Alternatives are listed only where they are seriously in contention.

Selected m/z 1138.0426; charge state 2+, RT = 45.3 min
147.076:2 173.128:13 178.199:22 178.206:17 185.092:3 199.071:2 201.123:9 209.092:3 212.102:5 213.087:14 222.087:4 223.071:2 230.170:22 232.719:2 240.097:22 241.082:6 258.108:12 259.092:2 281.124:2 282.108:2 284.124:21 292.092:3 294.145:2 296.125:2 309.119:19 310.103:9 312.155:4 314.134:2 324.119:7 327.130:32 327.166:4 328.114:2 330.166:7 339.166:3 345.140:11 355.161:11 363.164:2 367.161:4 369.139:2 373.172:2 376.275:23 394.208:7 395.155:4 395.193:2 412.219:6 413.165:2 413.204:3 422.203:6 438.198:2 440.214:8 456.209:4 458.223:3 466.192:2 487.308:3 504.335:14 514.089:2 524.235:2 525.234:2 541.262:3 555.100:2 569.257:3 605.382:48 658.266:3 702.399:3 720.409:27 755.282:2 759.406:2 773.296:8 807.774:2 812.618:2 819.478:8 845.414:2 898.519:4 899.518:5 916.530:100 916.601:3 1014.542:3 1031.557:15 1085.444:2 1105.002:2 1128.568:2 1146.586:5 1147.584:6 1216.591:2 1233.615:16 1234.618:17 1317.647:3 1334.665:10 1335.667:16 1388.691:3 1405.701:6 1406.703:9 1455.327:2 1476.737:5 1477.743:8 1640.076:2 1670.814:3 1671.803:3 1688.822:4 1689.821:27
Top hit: EQSLEPDAATSDDPVDTQK[TMT6plex]
Probability: 99%
PTMs: a TMT 6/10/11-plex tag on K19
Share of listed intensity explained: 71%
Backbone bonds with an ion: 16 of 18
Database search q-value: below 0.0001
Source protein: Rab-interacting lysosomal protein (Rilp, Q5ND29)
Protein's organism: Mus musculus
Measured neutral mass: 2274.071 Da
Peak labels:
| m/z | ion |
|---|---|
| 376.275 | y1 |
| 504.335 | y2 |
| 605.382 | y3 |
| 720.409 | y4 |
| 819.478 | y5 |
| 916.530 | y6 |
| 1031.557 | y7 |
| 1146.586 | y8 |
| 1233.615 | y9 |
| 1334.665 | y10 |
| 1405.701 | y11 |
| 1476.737 | y12 |
| 1688.822 | y14 |
| 258.108 | b2 |
| 345.140 | b3 |
| 458.223 | b4 |
| 487.308 | y2-NH3 |
| 702.399 | y4-H2O |
| 898.519 | y6-H2O |
| 1128.568 | y8-H2O |
| 1216.591 | y9-NH3 |
| 1317.647 | y10-NH3 |
| 1670.814 | y14-H2O |
| 1671.803 | y14-NH3 |
| 240.097 | b2-H2O |
| 241.082 | b2-NH3 |
| 327.130 | b3-H2O |
| 328.114 | b3-NH3 |
| 440.214 | b4-H2O |
| 569.257 | b5-H2O |
| 173.128 | int(SL-CO) |
| 185.092 | int(PD-CO) |
| 201.123 | int(SL) |
| 213.087 | int(PD) |
| 284.124 | int(PDA) |
| 312.155 | int(DPV) |
| 330.166 | int(SLE) |
| 355.161 | int(PDAA) |
| 413.165 | int(EPDA) |
| 413.204 | int(PVDT) |
| 456.209 | int(PDAAT) |
| 541.262 | int(PVDTQ) |
| 230.170 | cleaved tag |
| 1147.584 | y8 iso1 |
| 1234.618 | y9 iso1 |
| 1335.667 | y10 iso1 |
| 1406.703 | y11 iso1 |
| 1477.743 | y12 iso1 |

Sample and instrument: Derived from Mus musculus. For digestion, trypsin was used. The instrument in this experiment was Orbitrap Fusion Lumos; ions were fragmented by HCD.